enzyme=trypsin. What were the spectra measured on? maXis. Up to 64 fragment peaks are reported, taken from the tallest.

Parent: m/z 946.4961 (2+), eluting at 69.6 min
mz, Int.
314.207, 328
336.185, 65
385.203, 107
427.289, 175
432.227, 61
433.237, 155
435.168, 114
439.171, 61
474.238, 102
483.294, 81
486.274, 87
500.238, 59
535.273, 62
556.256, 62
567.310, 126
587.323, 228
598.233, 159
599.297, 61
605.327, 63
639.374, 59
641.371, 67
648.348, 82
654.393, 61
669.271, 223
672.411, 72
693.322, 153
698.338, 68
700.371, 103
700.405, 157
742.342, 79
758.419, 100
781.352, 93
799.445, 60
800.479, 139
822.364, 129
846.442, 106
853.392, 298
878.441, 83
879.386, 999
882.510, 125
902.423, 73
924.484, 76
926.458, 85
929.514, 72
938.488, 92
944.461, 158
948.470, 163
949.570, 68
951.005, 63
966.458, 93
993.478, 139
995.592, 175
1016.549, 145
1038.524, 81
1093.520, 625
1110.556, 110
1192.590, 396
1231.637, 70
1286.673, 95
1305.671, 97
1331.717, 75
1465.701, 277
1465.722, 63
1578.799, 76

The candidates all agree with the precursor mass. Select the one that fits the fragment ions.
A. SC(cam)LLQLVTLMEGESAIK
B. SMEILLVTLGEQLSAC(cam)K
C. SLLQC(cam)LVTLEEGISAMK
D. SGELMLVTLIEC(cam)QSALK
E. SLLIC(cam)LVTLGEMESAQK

Chosen: E (SLLIC(cam)LVTLGEMESAQK). Matched fragment ions of the b and y series: 1 for A, 0 for B, 4 for C, 1 for D and 14 for E.

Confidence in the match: 99%
Peak annotations: b3 = 314.207 | b4 = 427.289 | y4 = 433.237 | C(cam)LVT internal = 474.238 | IC(cam)LV internal = 486.274 | b5 = 587.323 | a6 = 672.411 | y6 = 693.322 | b6 = 700.405 | y7 = 822.364 | y15^2+ = 846.442 | y8 = 879.386 | b8-H2O = 882.510 | b9-H2O = 995.592 | y10 = 1093.520 | y11 = 1192.590 | y12 = 1305.671 | y13 = 1465.701 | y14 = 1578.799